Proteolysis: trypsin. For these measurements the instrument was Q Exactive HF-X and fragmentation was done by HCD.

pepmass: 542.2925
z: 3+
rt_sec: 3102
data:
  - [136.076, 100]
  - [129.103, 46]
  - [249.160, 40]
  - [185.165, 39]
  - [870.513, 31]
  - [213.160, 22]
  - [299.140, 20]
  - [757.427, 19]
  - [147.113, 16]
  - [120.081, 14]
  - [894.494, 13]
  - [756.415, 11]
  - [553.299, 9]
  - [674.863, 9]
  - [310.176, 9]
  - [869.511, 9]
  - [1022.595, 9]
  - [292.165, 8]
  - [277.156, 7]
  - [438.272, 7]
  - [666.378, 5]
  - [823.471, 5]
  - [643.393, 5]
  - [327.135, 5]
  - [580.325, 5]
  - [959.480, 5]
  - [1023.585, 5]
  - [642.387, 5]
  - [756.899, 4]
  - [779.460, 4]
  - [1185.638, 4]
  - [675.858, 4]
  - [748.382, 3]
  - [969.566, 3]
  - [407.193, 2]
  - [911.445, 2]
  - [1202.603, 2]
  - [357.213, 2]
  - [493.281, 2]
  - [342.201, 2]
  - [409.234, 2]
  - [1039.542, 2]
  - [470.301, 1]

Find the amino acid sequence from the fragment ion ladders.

Charge 3+ and m/z 542.2925 put the neutral mass of the precursor at 1623.856 Da.

y series from the C-terminal end, starting value H2O + H+ (19.018):
y1 147.113: +128.095 = K
y2 310.176: +163.063 = Y
y3 438.272: +128.096 = K
y4 553.299: +115.027 = D
y5 666.378: +113.079 = L/I
y6 779.460: +113.082 = L/I
y7 894.494: +115.034 = D
y8 1022.595: +128.101 = K
Beyond the last y ion, up to the whole peptide (MH+): 602.27 = an unresolved gap

b ladder, starting at 1.007 for a proton, read from the N-terminus:
b2 277.156: +276.149 = a gap (could be L/I + Y, in either order)
b? 959.480: +682.324 = an unresolved gap

Given the precursor mass, the b ion at 277.156 and the y ion at 1022.595 break bonds that are 326.12 apart: a gap consistent with Y + Y

Putting the steps together: <gap 276.149><gap 326.12>KDLLDKYK. This is not a full sequence. Each L may be isoleucine.

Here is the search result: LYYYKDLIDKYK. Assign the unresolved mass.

Gap 276.149 -> LY (276.147)
Gap 326.12 -> YY (326.127)
The whole peptide comes to 1623.855 Da, against 1623.856 measured.

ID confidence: 99%
Labelled peaks: 147.113 y(1), 310.176 y(2), 438.272 y(3), 553.299 y(4), 666.378 y(5), 779.460 y(6), 894.494 y(7), 1022.595 y(8), 1185.638 y(9), 674.863 y(10)^2, 277.156 b(2), 959.480 b(7), 129.103 y(1)-18, 292.165 y(2)-18, 249.160 a(2), 299.140 internal YY-28, 327.135 internal YY, 342.201 internal DLI, 357.213 internal KDL, 407.193 internal YKD, 470.301 internal KDLI, 136.076 immonium Y